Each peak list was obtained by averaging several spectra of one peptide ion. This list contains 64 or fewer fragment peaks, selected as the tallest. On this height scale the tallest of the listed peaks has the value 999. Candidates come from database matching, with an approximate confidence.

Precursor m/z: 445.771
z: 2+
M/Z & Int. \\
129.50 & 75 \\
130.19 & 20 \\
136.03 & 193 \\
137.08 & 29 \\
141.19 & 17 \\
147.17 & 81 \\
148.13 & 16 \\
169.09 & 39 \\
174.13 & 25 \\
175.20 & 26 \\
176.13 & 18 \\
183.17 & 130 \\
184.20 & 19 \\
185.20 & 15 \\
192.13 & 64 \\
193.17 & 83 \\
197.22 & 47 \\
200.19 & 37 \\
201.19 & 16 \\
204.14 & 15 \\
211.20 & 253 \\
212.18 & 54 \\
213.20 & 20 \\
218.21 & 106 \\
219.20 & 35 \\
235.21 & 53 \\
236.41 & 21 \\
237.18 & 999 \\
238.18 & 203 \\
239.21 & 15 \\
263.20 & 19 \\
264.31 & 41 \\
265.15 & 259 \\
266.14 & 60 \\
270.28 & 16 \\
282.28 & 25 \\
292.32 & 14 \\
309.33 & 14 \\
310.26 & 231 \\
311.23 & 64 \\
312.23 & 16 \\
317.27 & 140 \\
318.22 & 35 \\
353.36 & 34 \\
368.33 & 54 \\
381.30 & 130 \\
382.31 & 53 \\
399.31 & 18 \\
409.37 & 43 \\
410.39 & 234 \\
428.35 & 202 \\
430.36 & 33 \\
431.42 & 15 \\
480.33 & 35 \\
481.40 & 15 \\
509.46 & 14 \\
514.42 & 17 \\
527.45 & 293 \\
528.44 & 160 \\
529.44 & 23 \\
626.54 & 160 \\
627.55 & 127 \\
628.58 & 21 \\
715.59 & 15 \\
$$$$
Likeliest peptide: TYVPLVAK
Certainty: almost certain, 99%
Mods: none; Formula: C43H71N9O11; Bond coverage: 6 of 7
Fragment assignments: 136.03 imm Y; 147.17 y1; 200.19 y2-18; 218.21 y2; 237.18 a2; 264.31 y5(2+); 265.15 b2; 317.27 y3; 430.36 y4; 527.45 y5; 626.54 y6

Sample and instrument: Sample source (organism): Zea mays. Ion dissociation was performed by HCD. Low-resolution MS/MS; allow 0.5 m/z on fragment masses.